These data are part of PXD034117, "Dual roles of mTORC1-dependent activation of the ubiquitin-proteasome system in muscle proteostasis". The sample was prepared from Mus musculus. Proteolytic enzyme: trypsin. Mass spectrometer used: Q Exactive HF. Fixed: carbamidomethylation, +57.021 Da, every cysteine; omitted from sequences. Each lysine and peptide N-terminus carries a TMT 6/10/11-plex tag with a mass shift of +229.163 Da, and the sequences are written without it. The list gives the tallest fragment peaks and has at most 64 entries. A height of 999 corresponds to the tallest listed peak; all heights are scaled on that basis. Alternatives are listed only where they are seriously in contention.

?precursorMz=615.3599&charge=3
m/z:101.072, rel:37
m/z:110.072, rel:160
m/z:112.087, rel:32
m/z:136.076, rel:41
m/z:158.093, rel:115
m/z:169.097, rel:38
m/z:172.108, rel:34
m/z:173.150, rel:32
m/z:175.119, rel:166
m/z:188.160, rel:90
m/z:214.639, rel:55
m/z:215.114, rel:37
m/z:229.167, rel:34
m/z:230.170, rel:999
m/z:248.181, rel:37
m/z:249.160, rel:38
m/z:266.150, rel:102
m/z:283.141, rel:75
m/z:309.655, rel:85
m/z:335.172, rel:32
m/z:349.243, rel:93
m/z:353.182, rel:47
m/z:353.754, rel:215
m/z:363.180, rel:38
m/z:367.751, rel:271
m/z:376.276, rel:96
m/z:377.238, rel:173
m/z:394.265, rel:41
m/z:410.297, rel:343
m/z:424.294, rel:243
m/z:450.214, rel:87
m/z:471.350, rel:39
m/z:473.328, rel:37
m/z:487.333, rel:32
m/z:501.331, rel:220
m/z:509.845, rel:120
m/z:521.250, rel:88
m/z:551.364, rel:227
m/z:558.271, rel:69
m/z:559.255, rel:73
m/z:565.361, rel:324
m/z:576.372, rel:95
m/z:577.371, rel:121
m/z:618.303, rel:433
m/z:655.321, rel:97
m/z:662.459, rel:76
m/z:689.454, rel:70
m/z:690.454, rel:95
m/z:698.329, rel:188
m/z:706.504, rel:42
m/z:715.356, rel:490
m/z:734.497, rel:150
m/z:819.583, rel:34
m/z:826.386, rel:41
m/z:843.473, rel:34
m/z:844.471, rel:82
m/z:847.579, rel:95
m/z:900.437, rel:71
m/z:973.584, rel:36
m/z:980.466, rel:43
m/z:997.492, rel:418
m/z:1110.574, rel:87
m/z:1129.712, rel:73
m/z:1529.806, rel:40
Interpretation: FKLPGQPPASMGR - very high
Molecular formula: C78[13C]8H140N20[15N]2O20S | Theoretical neutral mass: 1843.0544 Da | Matched intensity: 68% | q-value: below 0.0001 | Residues the ladder does not order: M11-G12
What each peak is: 175.119 y1, 363.180 y3, 450.214 y4, 521.250 y5, 618.303 y6, 309.655 y6^2, 715.356 y7, 900.437 y9, 997.492 y10, 1110.574 y11, 377.238 b1, 734.497 b2, 367.751 b2^2, 847.579 b3, 424.294 b3^2, 501.331 b5^2, 1129.712 b6, 565.361 b6^2, 158.093 y1-NH3, 215.114 y2-NH3, 698.329 y7-NH3, 826.386 y8-NH3, 980.466 y10-NH3, 349.243 a1, 706.504 a2, 819.583 a3, 169.097 int PA, 266.150 int PPA, 283.141 int PGQ, 353.182 int PPAS, 471.350 int KL, 101.072 imm Q, 112.087 imm R-NH3, 230.170 tag ion